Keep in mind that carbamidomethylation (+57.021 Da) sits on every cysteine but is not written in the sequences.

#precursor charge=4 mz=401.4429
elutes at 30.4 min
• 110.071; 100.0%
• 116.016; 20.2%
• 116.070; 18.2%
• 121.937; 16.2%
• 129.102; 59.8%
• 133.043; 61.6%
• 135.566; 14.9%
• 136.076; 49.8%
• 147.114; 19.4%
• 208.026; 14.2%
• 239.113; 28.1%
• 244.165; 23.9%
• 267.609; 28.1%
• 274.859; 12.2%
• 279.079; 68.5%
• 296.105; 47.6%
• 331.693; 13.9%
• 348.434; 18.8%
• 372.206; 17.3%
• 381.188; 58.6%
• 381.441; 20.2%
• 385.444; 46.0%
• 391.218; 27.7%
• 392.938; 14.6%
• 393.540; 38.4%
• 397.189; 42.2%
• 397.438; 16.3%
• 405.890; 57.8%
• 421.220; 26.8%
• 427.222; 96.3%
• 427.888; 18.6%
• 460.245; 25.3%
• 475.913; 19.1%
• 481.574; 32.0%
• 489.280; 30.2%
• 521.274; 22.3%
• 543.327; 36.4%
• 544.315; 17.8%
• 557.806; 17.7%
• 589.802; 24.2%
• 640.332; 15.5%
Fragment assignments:
- 110.071: immonium H
- 129.102: y1-H2O
- 133.043: a1
- 136.076: immonium Y
- 147.114: y1
- 239.113: internal TH
- 244.165: y2
- 296.105: a2
- 385.444: precursor-CH4SO++++
- 391.218: y7++
- 393.540: y10+++
- 397.189: precursor-NH3++++
- 397.438: precursor-NH3++++ isotope
- 427.222: y11+++
- 481.574: y12+++
- 489.280: y9-CH4SO++
- 521.274: y9++
- 543.327: y5
- 557.806: y10-CH4SO++
- 589.802: y10++
- 640.332: y11++
Candidate sequences:
1. CYTHM(+15.99)ITHGNKPK: 99%
Monoisotopic mass: 1601.7443 Da
Matched intensity: 63%
Cleavages seen: 8 of 12
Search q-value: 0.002
Precursor neutral mass: 1601.742 Da
Residues the ladder does not order: M5-I6, T7-H8, G9-K11

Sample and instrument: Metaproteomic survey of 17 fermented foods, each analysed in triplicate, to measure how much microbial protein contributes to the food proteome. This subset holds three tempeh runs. Conditions of this sample: material: tempeh; extract: SDS lysate, S-Trap tryptic peptides. Enzyme used for proteolysis: trypsin. Acquisition details: instrument Orbitrap Exploris 480, fragmentation HCD.